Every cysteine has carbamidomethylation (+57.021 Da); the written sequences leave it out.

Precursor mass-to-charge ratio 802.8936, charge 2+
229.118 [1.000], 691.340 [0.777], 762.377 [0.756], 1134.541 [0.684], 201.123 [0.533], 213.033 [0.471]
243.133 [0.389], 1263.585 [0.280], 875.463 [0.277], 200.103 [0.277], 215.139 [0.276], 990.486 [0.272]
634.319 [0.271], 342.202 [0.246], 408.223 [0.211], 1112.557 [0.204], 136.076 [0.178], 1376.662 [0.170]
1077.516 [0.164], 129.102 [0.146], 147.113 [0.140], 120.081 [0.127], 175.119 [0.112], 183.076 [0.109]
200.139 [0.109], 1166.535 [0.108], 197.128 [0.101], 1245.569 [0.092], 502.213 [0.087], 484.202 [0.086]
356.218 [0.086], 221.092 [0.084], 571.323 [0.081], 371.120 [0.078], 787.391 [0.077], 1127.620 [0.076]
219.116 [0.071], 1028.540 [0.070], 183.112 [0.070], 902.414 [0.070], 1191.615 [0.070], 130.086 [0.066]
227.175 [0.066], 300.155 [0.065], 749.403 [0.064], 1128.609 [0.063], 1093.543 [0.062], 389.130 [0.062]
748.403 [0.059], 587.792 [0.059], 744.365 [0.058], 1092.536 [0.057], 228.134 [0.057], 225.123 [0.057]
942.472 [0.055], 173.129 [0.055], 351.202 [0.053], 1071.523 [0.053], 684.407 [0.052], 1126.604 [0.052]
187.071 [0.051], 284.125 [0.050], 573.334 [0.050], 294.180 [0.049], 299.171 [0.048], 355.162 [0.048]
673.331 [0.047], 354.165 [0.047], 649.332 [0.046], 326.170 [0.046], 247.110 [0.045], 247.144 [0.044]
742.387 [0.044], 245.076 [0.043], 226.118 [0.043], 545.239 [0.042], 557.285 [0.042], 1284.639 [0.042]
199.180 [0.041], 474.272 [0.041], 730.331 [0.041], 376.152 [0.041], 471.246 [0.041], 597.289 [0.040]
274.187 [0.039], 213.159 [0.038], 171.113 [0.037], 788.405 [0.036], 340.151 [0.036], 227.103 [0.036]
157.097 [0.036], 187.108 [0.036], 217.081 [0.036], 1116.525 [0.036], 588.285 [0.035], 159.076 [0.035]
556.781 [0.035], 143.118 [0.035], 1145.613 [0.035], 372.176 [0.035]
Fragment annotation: Imm-F 120.081, y1-H2O 129.102, y1-NH3 130.086, y1 147.113, EG-CO internal 159.076, EG internal 187.071, a2 201.123, EL-CO internal 215.139, EL-H2O internal 225.123, AGP internal 226.118, PE internal 227.103, b2 229.118, EL internal 243.133, GPE internal 284.125, y2 294.180, LEG internal 300.155, b3 342.202, y3 351.202, ELE-H2O internal 354.165, AGPE internal 355.162, ELE internal 372.176, EGSD internal 389.130, y4 408.223, b4 471.246, b6-H2O 597.289, y6 634.319, y7-H2O 673.331, y7 691.340, b7 730.331, y8-H2O 744.365, y8 762.377, y9 875.463, y10 990.486, y11 1077.516, y12-H2O 1116.525, y12 1134.541, y13-H2O 1245.569, y13 1263.585, y14 1376.662
Best hit: VELEGSDIAGPEGGFK 99%
Modifications: none
Molecular formula: C70H109N17O26
Mass error: -0.2 ppm
Explained intensity: 63%
Stretches of unproven order: V1-E2, P11-E12

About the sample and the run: organism=Danio rerio. The sample: material: whole brain homogenate. Protease used: trypsin. Analysis was carried out on Q Exactive.